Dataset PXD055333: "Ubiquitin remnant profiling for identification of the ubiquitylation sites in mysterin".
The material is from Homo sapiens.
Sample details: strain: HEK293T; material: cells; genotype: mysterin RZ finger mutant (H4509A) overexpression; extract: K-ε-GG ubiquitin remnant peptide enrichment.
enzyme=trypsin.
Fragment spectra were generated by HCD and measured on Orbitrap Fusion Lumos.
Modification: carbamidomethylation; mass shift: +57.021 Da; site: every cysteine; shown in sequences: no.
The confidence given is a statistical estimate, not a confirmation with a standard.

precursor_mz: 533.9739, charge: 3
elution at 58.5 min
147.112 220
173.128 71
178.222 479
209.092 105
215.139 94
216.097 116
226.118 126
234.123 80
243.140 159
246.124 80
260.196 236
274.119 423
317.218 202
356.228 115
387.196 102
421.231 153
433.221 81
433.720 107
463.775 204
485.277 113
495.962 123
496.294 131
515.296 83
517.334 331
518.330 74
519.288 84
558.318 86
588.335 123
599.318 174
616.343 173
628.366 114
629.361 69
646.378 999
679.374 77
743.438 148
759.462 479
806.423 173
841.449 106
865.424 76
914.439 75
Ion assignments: 147.112 [y1], 260.196 [y2], 317.218 [y3], 517.334 [y5], 646.378 [y6], 759.462 [y7], 558.318 [y9²⁺], 743.438 [y12²⁺], 495.962 [y12³⁺], 243.140 [b2], 356.228 [b3], 485.277 [b4], 599.318 [b5], 841.449 [b6], 421.231 [b6²⁺], 628.366 [y6-H2O], 629.361 [y6-NH3], 226.118 [b2-NH3], 496.294 [y12³⁺ iso1]
Candidate: NKIENK[+114.0429]IESIGLK - high
PTMs: a diglycine remnant of ubiquitin on K6 | Calculated monoisotopic mass: 1598.8992 Da | Share of listed intensity explained: 59% | Bonds covered: 11 of 12 | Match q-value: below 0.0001 | Protein match: PRA1 family protein 2 (PRAF2, O60831) | Protein positions: 147-159 | Measured neutral mass: 1598.900 Da